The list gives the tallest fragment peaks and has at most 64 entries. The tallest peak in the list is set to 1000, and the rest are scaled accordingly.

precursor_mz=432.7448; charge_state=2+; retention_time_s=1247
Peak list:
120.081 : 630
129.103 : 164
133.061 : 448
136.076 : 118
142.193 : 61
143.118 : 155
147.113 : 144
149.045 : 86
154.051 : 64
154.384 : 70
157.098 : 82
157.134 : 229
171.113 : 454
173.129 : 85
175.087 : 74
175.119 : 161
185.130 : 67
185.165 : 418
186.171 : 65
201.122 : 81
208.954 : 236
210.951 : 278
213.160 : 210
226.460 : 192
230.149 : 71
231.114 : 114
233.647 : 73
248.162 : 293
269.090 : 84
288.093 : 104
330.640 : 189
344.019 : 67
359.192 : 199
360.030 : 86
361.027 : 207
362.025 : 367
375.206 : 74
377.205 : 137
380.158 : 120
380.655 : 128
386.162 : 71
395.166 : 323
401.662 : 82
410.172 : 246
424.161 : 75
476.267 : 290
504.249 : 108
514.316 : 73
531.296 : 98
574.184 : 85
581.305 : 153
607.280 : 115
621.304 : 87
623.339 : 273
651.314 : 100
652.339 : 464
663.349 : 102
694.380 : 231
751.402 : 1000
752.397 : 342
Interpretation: LGAFVETK - almost certain
Modifications: none
Chemical formula: C40H65N9O12
Calculated monoisotopic mass: 863.4753 Da
Intensity explained: 37%
Backbone bonds with an ion: 7 of 7
Measured neutral mass: 863.475 Da
Order taken from the database: none
Explained peaks: y1 at 147.113, y2 at 248.162, y3 at 377.205, y4 at 476.267, y5 at 623.339, y6 at 694.380, y7 at 751.402, b2 at 171.113, y1-H2O at 129.103, y2-H2O at 230.149, y3-H2O at 359.192, a2 at 143.118, internal GAFV at 375.206, F immonium at 120.081

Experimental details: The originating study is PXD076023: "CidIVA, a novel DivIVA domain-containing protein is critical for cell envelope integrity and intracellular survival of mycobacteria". Sample conditions: organism: Mycobacterium smegmatis; material: cell lysate immunoprecipitate; treatment: anti-FLAG pull-down; time: 12 h growth. Cleaved with trypsin. Note that the data were acquired on orbitrap with HCD fragmentation.